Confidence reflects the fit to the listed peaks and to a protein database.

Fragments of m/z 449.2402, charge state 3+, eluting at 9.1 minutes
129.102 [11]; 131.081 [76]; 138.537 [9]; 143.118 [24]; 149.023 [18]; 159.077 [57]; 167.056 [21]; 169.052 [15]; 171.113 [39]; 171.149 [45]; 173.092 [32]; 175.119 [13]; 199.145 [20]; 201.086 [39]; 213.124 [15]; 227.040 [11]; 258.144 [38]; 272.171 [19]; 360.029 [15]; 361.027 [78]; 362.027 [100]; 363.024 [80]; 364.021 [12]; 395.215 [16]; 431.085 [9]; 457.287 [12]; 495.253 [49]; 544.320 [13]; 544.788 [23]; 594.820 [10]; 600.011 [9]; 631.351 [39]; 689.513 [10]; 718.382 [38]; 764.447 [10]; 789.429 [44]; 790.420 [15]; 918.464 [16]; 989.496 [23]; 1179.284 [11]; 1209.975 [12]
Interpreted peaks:
175.119  y1+ +R
272.171  y2+ +P
457.287  y4+ +GK
544.320  y5+ +S
631.351  y6+ +S
718.382  y7+ +S
395.215  y8++ +A
918.464  y9+ +E
989.496  y10+ +A
495.253  y10++
544.788  y11++ +V
159.077  b2+ +SA
258.144  b3+ +V
131.081  a2+
143.118  AV-CO internal
171.113  AV internal
171.149  VV-CO internal
173.092  AE-CO internal
199.145  VV internal
201.086  AE internal
Best hit: SAVVAEASSSGKPR [high, 99%]
Monoisotopic mass: 1344.6997 Da; Error: -0.7 ppm; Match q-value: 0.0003; Observed mass: 1344.699 Da; Order not fixed by the main ion series: S1-A2, G11-K12

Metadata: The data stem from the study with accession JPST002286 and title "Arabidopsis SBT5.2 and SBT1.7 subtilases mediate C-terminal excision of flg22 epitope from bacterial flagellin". Experimental condition: organism: Arabidopsis thaliana; strain: Columbia; material: native 2D gel piece of submerged culture medium; genotype: wild type; medium: B5 liquid medium with 1% sucrose; extract: in-gel Lys-C/trypsin digest. Proteins were subjected to digestion with trypsin. Recorded with HCD fragmentation (instrument: Q Exactive).